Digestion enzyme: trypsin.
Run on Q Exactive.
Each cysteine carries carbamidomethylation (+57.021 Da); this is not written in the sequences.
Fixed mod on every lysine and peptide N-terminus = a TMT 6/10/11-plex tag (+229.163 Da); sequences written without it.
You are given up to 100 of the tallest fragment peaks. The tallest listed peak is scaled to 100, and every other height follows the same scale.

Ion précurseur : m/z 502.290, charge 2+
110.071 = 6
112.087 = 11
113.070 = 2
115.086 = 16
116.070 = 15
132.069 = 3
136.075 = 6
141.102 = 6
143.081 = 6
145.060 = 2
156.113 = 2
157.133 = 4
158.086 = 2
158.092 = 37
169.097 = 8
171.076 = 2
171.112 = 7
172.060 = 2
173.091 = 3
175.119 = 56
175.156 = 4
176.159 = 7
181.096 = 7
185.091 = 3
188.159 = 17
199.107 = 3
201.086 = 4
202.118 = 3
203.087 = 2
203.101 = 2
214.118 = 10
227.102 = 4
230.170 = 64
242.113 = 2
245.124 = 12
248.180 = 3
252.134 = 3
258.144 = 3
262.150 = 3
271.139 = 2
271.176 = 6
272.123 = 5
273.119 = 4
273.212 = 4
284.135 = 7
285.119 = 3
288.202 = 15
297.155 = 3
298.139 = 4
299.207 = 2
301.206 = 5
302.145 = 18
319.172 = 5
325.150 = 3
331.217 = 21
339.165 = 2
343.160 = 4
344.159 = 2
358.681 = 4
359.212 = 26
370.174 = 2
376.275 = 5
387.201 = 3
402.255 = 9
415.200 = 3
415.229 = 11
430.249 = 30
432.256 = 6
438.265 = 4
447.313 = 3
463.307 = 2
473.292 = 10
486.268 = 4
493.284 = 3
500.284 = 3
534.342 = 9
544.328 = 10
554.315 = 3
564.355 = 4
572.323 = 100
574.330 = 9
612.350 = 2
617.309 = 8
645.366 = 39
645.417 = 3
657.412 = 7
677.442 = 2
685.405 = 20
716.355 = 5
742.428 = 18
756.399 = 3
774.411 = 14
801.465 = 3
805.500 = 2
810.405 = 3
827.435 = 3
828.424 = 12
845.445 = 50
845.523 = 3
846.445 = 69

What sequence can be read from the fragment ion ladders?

The neutral mass is 1002.565 Da for the 2+ precursor at m/z 502.290.

y series from the C-terminal end, starting value H2O + H+ (19.018):
y1 175.119: +156.101 = R
y2 262.150: +87.031 = S
y3 319.172: +57.022 = G
y4 432.256: +113.084 = L/I
y6 574.330: +142.074 = a mass that would fit A + A
y7 645.366: +71.036 = A
Spacing between the final y ion and MH+: 358.21 = E with the terminal +229.16

Here is the b series, read from the N-terminus and starting from a proton (1.007):
b1 359.212: +358.205 = E with the terminal +229.16
b2 430.249: +71.037 = A
b4 572.323: +142.074 = a mass that would fit A + A
b5 685.405: +113.082 = L/I
b6 742.428: +57.023 = G
Remainder from the last b ion to MH+ minus water: 243.13 = tentatively R + S, order unknown

Combined: EA<142.074>LGSR. These steps give only the mass of each gap. L = Leu or Ile.

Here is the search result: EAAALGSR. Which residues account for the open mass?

The gap of 142.074 is AA, calculated 142.074.
The whole peptide comes to 1002.566 Da, against 1002.565 measured.

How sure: very high, 99%
Peak identities:
y1: 175.12
y2: 262.15
y3: 319.17
y4: 432.26
y6: 574.33
y7: 645.37
b1: 359.21
b2: 430.25
b4: 572.32
b5: 685.41
b6: 742.43
y1-NH3: 158.09
y2-NH3: 245.12
y3-NH3: 302.15
y4-NH3: 415.23
y5-NH3: 486.27
b4-H2O: 554.32
a1: 331.22
a2: 402.26
a3: 473.29
a4: 544.33
a5: 657.41
prec-H2O²⁺: 493.28
int AA-CO: 115.09
int AA: 143.08
int GS: 145.06
int LG: 171.11
int AAA: 214.12
int LGS: 258.14
immonium R-NH3: 112.09
whole tag: 230.17